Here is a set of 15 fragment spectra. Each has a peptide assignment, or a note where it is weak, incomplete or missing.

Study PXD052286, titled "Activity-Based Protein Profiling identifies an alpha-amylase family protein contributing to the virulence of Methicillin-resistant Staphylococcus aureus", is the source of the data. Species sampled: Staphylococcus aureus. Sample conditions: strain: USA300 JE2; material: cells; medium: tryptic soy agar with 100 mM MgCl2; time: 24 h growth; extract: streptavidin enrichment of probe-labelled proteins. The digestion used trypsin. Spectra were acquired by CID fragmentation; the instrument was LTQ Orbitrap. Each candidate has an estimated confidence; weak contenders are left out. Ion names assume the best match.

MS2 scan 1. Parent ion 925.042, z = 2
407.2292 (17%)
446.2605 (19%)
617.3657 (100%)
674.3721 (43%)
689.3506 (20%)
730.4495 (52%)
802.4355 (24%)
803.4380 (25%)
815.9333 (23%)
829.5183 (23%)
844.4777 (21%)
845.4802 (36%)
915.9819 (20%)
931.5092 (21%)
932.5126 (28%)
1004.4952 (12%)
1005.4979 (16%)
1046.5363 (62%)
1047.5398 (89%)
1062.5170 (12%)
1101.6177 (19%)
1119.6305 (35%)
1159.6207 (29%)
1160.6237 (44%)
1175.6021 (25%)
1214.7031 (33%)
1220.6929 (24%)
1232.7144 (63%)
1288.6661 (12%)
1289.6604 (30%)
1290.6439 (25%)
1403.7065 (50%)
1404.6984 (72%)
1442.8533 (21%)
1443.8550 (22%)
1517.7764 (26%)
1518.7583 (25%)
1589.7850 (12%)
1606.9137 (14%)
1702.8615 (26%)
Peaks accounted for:
- y(3)+, 407.23
- y(5)+, 617.37
- y(6)+, 730.45
- y(7)+, 829.52
- b(10)-H2O+, 1101.62
- b(10)+, 1119.63
- b(11)-H2O+, 1214.70
- y(10)+, 1220.69
- b(11)+, 1232.71
- b(13)+, 1442.85
- b(13)+ isotope, 1443.86
Candidate: ITLSTLYEVVLPIYPK
Confidence: 0.90

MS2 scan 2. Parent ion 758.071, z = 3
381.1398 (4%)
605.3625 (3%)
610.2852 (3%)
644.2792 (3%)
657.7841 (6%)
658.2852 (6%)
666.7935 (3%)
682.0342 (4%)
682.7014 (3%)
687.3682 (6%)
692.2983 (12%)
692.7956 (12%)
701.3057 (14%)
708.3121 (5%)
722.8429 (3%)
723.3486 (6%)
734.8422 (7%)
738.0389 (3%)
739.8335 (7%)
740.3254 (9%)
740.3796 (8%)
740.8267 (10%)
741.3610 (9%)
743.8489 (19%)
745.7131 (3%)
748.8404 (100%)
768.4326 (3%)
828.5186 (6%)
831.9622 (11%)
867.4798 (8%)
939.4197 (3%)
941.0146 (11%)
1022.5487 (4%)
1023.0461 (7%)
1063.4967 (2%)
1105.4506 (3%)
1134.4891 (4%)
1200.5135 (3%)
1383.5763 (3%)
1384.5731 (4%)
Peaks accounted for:
- y(13)++, 605.36
- b(5)+, 610.29
- y(21)+++, 682.03
- b(15)++, 722.84
- y(8)+, 828.52
- y(18)++, 831.96
- y(19)++, 867.48
- y(20)++, 941.01
- y(21)++, 1022.55
- y(21)++ isotope, 1023.05
Candidate: DLYFAGASTHPGAGVPIVLTSAK
Confidence: 0.90

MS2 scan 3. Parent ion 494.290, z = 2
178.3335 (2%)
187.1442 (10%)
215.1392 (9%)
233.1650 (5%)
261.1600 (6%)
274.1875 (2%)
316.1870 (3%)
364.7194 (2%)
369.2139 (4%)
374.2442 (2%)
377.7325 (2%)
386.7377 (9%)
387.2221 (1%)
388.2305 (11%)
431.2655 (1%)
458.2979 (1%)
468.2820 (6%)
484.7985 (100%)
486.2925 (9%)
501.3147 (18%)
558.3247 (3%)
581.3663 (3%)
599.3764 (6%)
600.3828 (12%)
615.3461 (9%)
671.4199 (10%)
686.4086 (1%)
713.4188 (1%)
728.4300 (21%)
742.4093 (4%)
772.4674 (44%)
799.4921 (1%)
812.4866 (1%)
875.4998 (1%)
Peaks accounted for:
- y(4)+, 458.30
- y(6)+, 686.41
- y(7)+, 799.49
Candidate: STILDTPLK
Confidence: 0.90

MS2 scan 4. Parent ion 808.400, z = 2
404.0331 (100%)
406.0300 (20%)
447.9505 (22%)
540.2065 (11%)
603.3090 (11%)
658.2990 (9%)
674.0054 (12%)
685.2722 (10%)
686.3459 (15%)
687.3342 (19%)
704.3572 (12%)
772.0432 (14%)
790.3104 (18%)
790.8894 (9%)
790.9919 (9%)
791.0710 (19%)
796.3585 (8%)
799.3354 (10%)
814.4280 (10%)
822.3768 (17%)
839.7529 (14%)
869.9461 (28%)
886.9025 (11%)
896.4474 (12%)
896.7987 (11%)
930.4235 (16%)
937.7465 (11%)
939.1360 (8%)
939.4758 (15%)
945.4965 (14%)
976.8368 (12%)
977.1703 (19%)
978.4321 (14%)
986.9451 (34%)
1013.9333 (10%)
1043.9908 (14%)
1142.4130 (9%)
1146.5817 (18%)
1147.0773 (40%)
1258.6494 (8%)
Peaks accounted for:
- b(6)-H2O+, 540.21
- y(5)+, 603.31
- y(6)-H2O+, 686.35
- y(6)-NH3+, 687.33
- y(6)+, 704.36
- y(8)+, 945.50
Candidate: EGAGNEIQLTDAIER
Confidence: 0.60
Not ruled out: none of these (0.40)

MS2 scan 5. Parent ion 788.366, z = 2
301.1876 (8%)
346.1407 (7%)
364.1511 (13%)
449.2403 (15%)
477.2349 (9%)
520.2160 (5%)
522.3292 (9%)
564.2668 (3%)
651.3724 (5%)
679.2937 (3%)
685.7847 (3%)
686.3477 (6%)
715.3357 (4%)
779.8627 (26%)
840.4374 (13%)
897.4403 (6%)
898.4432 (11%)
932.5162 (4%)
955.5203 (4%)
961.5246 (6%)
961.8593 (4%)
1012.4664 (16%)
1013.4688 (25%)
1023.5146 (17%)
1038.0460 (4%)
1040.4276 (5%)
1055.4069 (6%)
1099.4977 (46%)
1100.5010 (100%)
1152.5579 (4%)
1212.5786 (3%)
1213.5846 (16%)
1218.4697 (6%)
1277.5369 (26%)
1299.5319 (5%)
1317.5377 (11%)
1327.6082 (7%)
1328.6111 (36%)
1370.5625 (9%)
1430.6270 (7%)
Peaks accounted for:
- b(3)-H2O+, 346.14
- b(3)+, 364.15
- a(4)+, 449.24
- b(4)+, 477.23
- y(4)+, 522.33
- b(5)+, 564.27
- y(5)+, 651.37
- b(6)+, 679.29
- y(7)+, 897.44
- y(8)+, 1012.47
- y(9)+, 1099.50
- y(10)+, 1212.58
- y(11)+, 1327.61
Candidate: FTDISDDMEYVLK
Confidence: 0.99

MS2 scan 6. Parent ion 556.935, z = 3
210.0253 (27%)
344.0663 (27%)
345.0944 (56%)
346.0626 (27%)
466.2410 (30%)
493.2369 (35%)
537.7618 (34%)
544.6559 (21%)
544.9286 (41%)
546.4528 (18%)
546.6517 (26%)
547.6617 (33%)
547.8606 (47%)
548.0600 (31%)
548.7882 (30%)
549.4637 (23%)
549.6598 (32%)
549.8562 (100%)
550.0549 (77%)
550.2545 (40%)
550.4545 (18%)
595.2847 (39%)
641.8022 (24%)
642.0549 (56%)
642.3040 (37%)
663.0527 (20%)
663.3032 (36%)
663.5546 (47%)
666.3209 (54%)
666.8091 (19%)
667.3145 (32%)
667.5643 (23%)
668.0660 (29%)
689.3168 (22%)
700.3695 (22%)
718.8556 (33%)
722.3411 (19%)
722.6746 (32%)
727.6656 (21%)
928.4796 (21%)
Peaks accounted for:
- y(3)+, 466.24
- y(4)+, 595.28
- y(5)+, 666.32
- b(7)+, 700.37
- y(13)++, 718.86
Candidate: TMAPVSLSSEAEYQR
Confidence: 0.90

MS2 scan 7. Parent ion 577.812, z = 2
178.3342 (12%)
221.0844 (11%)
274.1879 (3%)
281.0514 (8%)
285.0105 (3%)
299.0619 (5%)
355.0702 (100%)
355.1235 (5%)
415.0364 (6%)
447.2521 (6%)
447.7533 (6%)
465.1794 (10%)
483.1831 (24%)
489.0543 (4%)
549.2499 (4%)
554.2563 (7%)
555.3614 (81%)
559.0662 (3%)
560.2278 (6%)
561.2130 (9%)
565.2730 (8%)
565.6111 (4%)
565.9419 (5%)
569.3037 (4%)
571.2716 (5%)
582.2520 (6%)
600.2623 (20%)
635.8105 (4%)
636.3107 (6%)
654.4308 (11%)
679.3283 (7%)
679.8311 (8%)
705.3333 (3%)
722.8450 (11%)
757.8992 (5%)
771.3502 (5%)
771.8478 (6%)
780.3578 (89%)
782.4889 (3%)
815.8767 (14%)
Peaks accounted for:
- y(2)+, 274.19
- b(3)-H2O+, 355.12
- b(4)-H2O+, 483.18
- y(5)+, 555.36
- precursor-NH3++, 569.30
- b(5)-H2O+, 582.25
- b(5)+, 600.26
- y(6)+, 654.43
- y(7)+, 782.49
Candidate: EDQQVPLAVR
Confidence: 0.90

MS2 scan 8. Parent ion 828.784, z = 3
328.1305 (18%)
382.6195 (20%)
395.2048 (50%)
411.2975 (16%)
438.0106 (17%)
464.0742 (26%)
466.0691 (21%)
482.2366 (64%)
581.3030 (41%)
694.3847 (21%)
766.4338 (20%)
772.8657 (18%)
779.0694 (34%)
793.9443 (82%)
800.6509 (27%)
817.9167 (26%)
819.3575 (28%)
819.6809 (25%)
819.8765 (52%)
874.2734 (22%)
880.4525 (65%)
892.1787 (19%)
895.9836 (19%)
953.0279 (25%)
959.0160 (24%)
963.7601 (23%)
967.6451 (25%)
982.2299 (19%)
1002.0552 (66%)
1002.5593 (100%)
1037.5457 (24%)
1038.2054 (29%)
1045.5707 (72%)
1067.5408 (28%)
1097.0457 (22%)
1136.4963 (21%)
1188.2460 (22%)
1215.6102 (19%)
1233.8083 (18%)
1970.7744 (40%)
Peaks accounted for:
- y(3)+, 395.20
- b(4)+, 411.30
- y(4)+, 482.24
- y(5)+, 581.30
- y(6)+, 694.38
- y(8)+, 880.45
Candidate: IAILPQSPEVADGLTVGELVSYGR
Confidence: 0.90

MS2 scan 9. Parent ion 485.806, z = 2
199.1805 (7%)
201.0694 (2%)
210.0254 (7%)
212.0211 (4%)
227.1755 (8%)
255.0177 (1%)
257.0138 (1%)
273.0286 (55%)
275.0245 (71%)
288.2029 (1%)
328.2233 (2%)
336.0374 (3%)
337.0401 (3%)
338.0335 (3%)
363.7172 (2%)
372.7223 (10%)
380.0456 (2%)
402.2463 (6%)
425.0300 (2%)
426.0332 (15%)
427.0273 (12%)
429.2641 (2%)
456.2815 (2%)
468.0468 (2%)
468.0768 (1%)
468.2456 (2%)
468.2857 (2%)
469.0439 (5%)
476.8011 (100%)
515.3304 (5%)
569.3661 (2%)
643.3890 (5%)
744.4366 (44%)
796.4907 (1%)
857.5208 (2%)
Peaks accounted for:
- a(2)+, 199.18
- b(2)+, 227.18
- y(2)+, 288.20
- b(3)+, 328.22
- y(6)-H2O++, 363.72
- y(6)++, 372.72
- y(3)+, 402.25
- y(7)++, 429.26
- b(4)+, 456.28
- precursor-H2O++, 476.80
- y(4)+, 515.33
- b(5)+, 569.37
- y(5)+, 643.39
- y(6)+, 744.44
- b(7)+, 796.49
- y(7)+, 857.52
Candidate: ILTQLNIR
Confidence: 0.99

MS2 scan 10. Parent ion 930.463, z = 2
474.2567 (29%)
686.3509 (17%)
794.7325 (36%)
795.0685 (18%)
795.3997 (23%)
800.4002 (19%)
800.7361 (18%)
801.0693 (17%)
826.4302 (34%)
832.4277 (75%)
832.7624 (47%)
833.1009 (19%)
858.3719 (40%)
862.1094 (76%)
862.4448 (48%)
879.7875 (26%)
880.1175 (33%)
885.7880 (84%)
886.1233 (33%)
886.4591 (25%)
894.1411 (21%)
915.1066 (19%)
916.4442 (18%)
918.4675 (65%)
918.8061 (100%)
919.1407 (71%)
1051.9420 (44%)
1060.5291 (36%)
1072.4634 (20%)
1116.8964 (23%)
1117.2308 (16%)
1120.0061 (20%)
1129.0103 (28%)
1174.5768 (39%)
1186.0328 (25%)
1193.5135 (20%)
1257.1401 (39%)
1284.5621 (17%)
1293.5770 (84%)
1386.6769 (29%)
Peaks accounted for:
- y(4)+, 474.26
- b(6)+, 686.35
- b(7)+, 800.40
- y(9)+, 1060.53
- y(10)+, 1174.58
- b(12)+, 1386.68
Candidate: MILDNVNPNDLFPTEK
Confidence: 0.60
Not ruled out: none of these (0.40)

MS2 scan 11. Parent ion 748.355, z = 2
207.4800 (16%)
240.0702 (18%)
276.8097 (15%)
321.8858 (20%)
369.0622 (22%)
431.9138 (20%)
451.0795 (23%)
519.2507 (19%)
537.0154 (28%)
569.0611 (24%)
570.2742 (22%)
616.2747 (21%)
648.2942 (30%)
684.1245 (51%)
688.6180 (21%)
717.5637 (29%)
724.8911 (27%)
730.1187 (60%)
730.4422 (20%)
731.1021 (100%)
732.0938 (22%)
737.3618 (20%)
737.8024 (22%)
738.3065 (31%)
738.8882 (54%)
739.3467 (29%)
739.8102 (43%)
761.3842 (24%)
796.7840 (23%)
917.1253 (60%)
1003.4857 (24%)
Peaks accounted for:
- y(4)+, 519.25
- y(5)+, 648.29
- precursor-H2O++, 739.35
- y(6)+, 761.38
- y(8)+, 1003.49
Candidate: LDTYNQLETQDR
Confidence: 0.90

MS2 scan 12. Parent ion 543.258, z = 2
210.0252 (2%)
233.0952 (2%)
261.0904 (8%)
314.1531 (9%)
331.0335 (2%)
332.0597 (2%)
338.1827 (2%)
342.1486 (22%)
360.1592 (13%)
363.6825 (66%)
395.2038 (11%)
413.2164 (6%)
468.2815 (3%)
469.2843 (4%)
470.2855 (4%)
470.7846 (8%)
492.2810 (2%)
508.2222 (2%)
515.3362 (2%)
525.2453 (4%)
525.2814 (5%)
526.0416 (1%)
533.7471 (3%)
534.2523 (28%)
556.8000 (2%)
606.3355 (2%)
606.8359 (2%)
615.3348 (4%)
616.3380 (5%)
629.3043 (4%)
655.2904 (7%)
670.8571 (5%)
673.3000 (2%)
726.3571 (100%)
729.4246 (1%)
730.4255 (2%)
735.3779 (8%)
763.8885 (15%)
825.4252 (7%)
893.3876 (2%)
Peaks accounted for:
- a(2)+, 233.10
- b(2)+, 261.09
- y(2)+, 338.18
- b(3)-H2O+, 342.15
- b(3)+, 360.16
- y(6)++, 363.68
- y(3)+, 395.20
- y(7)++, 413.22
- y(4)-NH3+, 525.25
- precursor-H2O++, 534.25
- y(5)+, 629.30
- b(6)-H2O+, 673.30
- y(6)+, 726.36
- y(7)+, 825.43
- b(8)-H2O+, 893.39
Candidate: EMVPSFGYR
Confidence: 0.99

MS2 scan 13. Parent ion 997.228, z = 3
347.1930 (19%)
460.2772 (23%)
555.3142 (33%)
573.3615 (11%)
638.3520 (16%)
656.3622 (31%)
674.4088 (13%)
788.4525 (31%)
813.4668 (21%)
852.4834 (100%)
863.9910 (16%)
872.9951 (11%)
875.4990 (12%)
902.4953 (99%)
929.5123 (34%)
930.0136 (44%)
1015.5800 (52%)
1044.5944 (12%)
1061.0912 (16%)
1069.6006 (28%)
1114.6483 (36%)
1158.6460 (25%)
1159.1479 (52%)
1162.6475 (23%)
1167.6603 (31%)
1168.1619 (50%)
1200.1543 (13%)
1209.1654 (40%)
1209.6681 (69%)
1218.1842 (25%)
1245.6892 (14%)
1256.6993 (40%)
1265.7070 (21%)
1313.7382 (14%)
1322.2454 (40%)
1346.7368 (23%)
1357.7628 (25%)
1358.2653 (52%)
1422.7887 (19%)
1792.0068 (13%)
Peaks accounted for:
- y(3)+, 347.19
- y(4)+, 460.28
- b(6)+, 555.31
- y(5)+, 573.36
- b(7)-H2O+, 638.35
- b(7)+, 656.36
- y(6)+, 674.41
- y(7)+, 788.45
- b(9)+, 852.48
- y(8)+, 902.50
- y(9)+, 1015.58
- y(21)-NH3++, 1061.09
- y(21)++, 1069.60
- y(10)+, 1114.65
- y(23)-H2O++, 1158.65
- y(23)-NH3++, 1159.15
- b(13)+, 1162.65
- y(23)++, 1167.66
- y(23)++ isotope, 1168.16
- y(24)-NH3++, 1209.67
- y(24)++, 1218.18
- y(11)+, 1245.69
- y(12)+, 1346.74
Candidate: EIAGAITPVPGGVGPLTITMVLNNTLLAEK
Confidence: 0.90

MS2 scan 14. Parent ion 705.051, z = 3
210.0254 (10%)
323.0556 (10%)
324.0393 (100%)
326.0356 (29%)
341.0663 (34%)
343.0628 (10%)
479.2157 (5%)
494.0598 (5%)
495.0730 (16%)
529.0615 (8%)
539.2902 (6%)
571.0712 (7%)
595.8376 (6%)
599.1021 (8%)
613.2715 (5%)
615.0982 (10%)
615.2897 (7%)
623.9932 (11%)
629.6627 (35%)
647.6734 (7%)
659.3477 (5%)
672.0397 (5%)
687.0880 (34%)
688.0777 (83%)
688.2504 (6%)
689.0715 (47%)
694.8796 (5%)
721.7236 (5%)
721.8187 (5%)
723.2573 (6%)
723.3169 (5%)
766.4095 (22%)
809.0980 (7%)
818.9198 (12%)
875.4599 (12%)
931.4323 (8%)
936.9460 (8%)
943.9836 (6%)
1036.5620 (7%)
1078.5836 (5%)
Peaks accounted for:
- y(10)++, 539.29
- y(11)++, 595.84
- y(17)+++, 629.66
- y(6)+, 659.35
- y(15)++, 818.92
- y(16)++, 875.46
- y(17)++, 943.98
- b(9)+, 1036.56
Candidate: ILHLTSEEIPHAIGVNVDR
Confidence: 0.90

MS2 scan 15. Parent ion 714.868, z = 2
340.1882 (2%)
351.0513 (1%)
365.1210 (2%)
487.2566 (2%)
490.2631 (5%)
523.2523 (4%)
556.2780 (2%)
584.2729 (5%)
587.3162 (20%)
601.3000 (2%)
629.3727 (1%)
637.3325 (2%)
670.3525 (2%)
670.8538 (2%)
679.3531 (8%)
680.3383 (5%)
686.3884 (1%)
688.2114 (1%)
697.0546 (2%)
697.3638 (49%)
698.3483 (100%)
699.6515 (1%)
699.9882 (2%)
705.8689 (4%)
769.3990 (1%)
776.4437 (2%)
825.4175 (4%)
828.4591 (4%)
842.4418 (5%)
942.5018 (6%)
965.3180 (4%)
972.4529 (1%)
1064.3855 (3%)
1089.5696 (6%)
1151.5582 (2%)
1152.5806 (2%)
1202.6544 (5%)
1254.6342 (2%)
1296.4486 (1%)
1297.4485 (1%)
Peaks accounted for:
- y(5)+, 629.37
- precursor-H2O++, 705.87
- y(6)+, 776.44
- y(9)+, 1152.58
- b(10)+, 1254.63
Candidate: YLNDFFNLNIR
Confidence: 0.90